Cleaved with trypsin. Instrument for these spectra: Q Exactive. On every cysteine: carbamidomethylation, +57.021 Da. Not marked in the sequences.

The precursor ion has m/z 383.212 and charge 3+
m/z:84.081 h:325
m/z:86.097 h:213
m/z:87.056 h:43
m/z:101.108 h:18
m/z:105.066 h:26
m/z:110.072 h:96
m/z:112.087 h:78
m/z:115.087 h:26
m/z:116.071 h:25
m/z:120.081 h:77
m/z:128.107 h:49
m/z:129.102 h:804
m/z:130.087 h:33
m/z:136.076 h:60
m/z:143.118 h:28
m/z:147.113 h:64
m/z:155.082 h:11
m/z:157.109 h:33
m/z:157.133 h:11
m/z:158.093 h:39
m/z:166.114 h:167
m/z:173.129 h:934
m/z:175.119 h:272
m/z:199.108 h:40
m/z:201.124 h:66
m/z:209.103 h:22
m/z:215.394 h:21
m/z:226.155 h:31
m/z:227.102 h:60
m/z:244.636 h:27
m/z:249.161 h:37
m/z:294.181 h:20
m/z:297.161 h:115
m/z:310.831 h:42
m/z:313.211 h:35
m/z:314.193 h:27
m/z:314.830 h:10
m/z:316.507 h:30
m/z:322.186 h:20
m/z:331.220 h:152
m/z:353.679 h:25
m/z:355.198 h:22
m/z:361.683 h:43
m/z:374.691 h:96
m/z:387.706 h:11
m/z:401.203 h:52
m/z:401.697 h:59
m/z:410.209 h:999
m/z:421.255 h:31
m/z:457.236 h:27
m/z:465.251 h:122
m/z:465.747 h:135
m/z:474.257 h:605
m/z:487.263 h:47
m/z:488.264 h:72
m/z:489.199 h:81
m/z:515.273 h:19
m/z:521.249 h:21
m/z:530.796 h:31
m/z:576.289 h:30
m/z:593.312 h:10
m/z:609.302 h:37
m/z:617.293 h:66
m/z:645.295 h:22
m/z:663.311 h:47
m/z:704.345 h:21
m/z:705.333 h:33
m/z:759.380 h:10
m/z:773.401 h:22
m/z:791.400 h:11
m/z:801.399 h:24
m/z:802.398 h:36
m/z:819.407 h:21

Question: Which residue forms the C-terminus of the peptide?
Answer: Arginine [R].

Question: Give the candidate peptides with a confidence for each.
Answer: SIKPEFDRR [high, 99%]

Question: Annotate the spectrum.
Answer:
K-NH3 immonium 84.081
L/I immonium 86.097
K immonium 101.108
R-NH3 immonium 112.087
F immonium 120.081
y1-H2O 157.109
y1-NH3 158.093
y2^2+ 166.114
a2 173.129
y1 175.119
PE-CO internal 199.108
b2 201.124
KP internal 226.155
PE internal 227.102
y4^2+ 297.161
y2-H2O 313.211
y2-NH3 314.193
y7^3+ 316.507
y2 331.220
KPE internal 355.198
y5^2+ 361.683
y6-H2O^2+ 401.203
y6-NH3^2+ 401.697
y6^2+ 410.209
y7-H2O^2+ 465.251
y7-NH3^2+ 465.747
y7^2+ 474.257
b8^2+ 487.263
PEFD internal 489.199
y8^2+ 530.796
y4-NH3 576.289
y4 593.312
PEFDR internal 645.295
y5-H2O 704.345
y5-NH3 705.333
y6-H2O 801.399
y6 819.407